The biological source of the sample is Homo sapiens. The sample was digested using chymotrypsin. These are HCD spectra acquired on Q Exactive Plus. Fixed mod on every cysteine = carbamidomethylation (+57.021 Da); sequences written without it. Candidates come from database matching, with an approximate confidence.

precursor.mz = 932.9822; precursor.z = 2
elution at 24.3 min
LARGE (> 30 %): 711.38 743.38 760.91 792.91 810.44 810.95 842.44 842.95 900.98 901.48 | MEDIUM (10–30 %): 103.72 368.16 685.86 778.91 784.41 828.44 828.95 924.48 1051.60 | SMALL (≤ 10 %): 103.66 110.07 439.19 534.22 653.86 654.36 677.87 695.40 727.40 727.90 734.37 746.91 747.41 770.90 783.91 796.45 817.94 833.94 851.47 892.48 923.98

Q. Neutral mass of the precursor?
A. 1863.950 Da = 2 × (m/z − 1.00728).

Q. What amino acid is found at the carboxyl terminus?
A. It is tyrosine (Y).

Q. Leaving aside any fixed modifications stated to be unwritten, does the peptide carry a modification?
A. Yes, namely oxidation on M12.

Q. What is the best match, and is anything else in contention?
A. TEHAKRKTVTAM(+15.99)DVVY
How sure: confident

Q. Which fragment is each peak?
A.
817.94 → y14++
368.16 → b3+
439.19 → b4+
1051.60 → b9+
685.86 → b12++
743.38 → b13++
792.91 → b14++
842.44 → b15++
734.37 → b13-H2O++
783.91 → b14-H2O++
833.94 → b15-NH3++
900.98 → prec-CH4SO++
923.98 → prec-H2O++
924.48 → prec-NH3++
110.07 → Imm-H
784.41 → b14-H2O++ iso1
842.95 → b15++ iso1
901.48 → prec-CH4SO++ iso1

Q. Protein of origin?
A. Histone H4 (H4C1, P62805), residues 74 to 89.